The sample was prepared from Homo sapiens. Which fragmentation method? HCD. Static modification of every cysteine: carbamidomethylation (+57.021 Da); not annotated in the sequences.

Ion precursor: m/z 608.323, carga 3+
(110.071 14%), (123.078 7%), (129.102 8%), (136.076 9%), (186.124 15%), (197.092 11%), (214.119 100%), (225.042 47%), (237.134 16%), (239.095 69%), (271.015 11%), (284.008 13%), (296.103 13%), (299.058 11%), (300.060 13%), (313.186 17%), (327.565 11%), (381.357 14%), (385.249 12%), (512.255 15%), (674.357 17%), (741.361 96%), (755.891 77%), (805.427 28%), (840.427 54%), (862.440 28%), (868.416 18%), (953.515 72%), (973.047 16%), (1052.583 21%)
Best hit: VNVYGTHVLVSAAHEAR
Estimated confidence: 0.99
Modified residues: none | Molecular formula: C80H127N25O24 | Monoisotopic mass: 1821.9486 Da | Source protein: dTDP-D-glucose 4,6-dehydratase (TGDS, O95455) | Protein positions: 117-133 | Species: Homo sapiens | Precursor neutral mass: 1821.947 Da | Order taken from the database: G5-H7, S11-A13, H14-R17
Fragment matches: b2+ = 214.12, y7+ = 741.36, y14++ = 755.89, y9+ = 953.52, y8+ = 840.43, y15++ = 805.43, y16++ = 862.44, y10+ = 1052.58, b3+ = 313.19, y13++ = 674.36, internal HV = 237.13, a2+ = 186.12, y4+ = 512.26, imm. H = 110.07, b2-NH3+ = 197.09, imm. Y = 136.08